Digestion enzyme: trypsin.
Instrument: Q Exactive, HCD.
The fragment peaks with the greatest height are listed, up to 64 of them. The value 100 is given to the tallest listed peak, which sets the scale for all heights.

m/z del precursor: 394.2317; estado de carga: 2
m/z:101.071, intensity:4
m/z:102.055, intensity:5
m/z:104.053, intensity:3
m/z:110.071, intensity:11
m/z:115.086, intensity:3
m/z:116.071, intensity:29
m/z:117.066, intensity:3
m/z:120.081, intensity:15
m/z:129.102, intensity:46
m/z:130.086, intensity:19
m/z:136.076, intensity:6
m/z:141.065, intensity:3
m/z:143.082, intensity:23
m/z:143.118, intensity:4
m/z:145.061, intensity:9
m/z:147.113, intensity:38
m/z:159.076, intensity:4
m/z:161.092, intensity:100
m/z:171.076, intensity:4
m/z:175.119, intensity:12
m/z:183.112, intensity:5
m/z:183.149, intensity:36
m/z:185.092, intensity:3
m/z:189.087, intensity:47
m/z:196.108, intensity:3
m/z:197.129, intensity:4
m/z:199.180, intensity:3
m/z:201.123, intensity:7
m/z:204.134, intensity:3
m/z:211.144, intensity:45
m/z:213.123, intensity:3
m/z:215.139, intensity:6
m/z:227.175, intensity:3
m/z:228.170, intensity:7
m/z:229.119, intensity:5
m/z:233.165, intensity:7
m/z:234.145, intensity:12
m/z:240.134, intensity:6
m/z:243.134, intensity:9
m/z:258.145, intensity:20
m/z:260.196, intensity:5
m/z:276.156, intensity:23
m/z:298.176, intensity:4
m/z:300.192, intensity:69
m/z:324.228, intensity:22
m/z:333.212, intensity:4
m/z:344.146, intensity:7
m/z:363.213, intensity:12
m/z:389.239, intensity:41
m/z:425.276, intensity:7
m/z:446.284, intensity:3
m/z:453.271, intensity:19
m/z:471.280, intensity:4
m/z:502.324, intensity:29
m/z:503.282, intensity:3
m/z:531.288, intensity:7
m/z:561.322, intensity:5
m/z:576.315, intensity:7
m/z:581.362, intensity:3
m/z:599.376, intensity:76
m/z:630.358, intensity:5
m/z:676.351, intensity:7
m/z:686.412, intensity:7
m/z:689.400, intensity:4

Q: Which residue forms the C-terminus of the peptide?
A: Lysine, i.e. K.

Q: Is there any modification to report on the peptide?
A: No, none to report.

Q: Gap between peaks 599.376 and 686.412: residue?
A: It works out to 87.036, which fits serine (S) (residue mass 87.032).

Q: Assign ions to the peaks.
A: {"147.113": "y1 +K", "276.156": "y2 +E", "389.239": "y3 +L", "502.324": "y4 +I", "599.376": "y5 +P", "300.192": "y5++", "686.412": "y6 +S", "189.087": "b2 +TS", "129.102": "y1-H2O", "130.086": "y1-NH3", "581.362": "y5-H2O", "171.076": "b2-H2O", "161.092": "a2", "258.145": "a3", "183.149": "internal PI-CO", "185.092": "internal SP", "199.180": "internal IL-CO", "211.144": "internal PI", "215.139": "internal LE-CO", "227.175": "internal IL", "243.134": "internal LE", "298.176": "internal SPI", "324.228": "internal PIL", "453.271": "internal PILE", "102.055": "E immonium"}

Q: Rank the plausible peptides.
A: TSPILEK
ID confidence: firm, 99%
Other candidates: nothing close

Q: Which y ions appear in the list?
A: y1, y2, y3, y4, y5 and y6.

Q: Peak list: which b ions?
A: b2.